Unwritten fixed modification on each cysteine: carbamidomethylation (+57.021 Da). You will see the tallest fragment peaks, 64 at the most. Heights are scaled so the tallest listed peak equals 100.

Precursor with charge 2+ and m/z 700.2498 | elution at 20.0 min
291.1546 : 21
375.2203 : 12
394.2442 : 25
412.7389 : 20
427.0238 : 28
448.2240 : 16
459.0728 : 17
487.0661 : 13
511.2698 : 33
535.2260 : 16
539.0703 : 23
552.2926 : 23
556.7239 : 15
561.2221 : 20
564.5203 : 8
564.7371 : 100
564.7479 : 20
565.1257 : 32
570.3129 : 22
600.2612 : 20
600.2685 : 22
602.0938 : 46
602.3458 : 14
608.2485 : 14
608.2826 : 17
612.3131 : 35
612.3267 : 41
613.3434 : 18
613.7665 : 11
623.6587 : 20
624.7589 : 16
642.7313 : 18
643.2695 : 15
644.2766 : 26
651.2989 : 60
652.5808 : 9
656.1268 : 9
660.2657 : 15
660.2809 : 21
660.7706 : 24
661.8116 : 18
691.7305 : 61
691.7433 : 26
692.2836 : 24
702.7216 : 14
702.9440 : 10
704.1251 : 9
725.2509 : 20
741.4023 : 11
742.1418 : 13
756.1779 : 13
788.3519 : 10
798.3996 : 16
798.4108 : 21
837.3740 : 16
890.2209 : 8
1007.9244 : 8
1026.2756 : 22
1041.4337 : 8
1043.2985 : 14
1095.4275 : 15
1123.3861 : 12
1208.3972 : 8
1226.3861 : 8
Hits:
1. DY(+79.97)Y(+79.97)WTHQAR | very high
Modifications: phosphorylation on Y2 and phosphorylation on Y3
Theoretical neutral mass: 1398.4795 Da
Error: +3.9 ppm
Share of listed intensity explained: 19%
Bonds covered: 6 of 8
Protein: Histone-lysine N-methyltransferase NSD2 (NSD2, O96028)
Residues the ladder does not order: Q7-R9
Fragment matches: 511.2698 [y(4)] | 602.0938 [b(3)] | 612.3267 [y(5)] | 642.7313 [y(8)^2+] | 691.7305 [p-17^2+] | 798.3996 [y(6)] | 1026.2756 [b(6)] | 1041.4337 [y(7)]

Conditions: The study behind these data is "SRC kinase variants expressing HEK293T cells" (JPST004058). Material from Homo sapiens was analysed. Sample details: strain: HEK293T; material: cell lysate; extract: TiO2 phosphopeptide enrichment. Proteins were digested with trypsin.